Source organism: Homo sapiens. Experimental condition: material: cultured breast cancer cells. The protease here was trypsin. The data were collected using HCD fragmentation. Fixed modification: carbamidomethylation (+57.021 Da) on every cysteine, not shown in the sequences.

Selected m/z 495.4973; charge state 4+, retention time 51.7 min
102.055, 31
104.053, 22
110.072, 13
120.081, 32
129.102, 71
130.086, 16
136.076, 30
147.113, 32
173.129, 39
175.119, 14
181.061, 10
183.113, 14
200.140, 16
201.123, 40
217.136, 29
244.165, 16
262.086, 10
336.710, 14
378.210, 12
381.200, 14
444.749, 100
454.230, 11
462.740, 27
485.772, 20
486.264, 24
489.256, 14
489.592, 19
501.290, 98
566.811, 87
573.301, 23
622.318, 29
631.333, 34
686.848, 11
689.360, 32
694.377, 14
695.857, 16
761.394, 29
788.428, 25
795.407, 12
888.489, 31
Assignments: 147.11 [y(1) +K]; 336.71 [y(5)++]; 888.49 [y(7) +SE]; 444.75 [y(7)++]; 501.29 [y(8)++ +I]; 566.81 [y(9)++ +M]; 378.21 [y(9)+++]; 631.33 [y(10)++ +E]; 695.86 [y(11)++ +E]; 795.41 [y(13)++ +AQ]; 573.30 [y(14)+++ +K]; 622.32 [y(15)+++ +M(ox)]; 262.09 [b(2) +NM(ox)]; 129.10 [y(1)-H2O]; 130.09 [y(1)-NH3]; 686.85 [y(11)-H2O++]; 173.13 [int(IS-CO)]; 183.11 [int(IS-H2O)]; 200.14 [int(KA)]; 201.12 [int(IS)]; 486.26 [int(SELR)]; 102.06 [immonium E]; 104.05 [immonium M]
Peptide call: NM(ox)KAQEEMISELRQQK
P(correct): 0.99
Molecular formula: C80H139N25O29S2; Monoisotopic mass: 1977.9612 Da; Share of listed intensity explained: 69%; Cleavages seen: 10 of 15; Neutral mass: 1977.960 Da; Order taken from the database: A4-Q5, S10-E11, L12-Q15